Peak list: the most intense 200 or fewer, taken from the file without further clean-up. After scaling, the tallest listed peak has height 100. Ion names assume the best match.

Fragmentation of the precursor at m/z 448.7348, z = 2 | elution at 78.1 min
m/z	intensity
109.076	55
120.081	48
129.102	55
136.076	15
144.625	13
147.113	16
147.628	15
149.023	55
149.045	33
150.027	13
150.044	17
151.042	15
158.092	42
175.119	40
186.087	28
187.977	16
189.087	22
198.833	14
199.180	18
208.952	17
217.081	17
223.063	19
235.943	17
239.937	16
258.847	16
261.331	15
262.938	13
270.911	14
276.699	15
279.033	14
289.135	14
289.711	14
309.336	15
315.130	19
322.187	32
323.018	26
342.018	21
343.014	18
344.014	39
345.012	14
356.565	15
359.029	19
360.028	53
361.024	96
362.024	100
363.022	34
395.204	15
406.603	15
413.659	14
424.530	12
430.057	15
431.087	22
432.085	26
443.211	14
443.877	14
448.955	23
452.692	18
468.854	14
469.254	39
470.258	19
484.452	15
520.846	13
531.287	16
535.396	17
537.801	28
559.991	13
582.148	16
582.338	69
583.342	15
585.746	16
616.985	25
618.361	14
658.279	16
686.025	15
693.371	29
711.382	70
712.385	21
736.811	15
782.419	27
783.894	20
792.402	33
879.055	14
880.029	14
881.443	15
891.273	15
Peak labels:
175.119,y1 +R
322.187,y2 +F
469.254,y3 +F
582.338,y4 +L
711.382,y5 +E
782.419,y6 +A
186.087,b2 +NA
315.130,b3 +E
693.371,y5-H2O
158.092,a2
120.081,imm F
470.258,y3 13C
583.342,y4 13C
712.385,y5 13C
Top candidate: NAELFFR (99%)
PTMs: none | Formula: C42H61N11O11 | Calculated mass: 895.4552 Da | Precursor mass error: -0.2 ppm | Intensity explained: 24% | Bond coverage: 6 of 6 | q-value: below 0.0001 | Observed mass: 895.455 Da

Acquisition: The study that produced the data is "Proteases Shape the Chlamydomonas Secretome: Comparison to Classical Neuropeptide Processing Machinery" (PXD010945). The specimen is from Chlamydomonas reinhardtii. Conditions of this sample: material: soluble secretome of mating gametes; extract: SDS-PAGE gel slice, tryptic digest. The proteins underwent trypsin digestion. Source instrument: Orbitrap Fusion.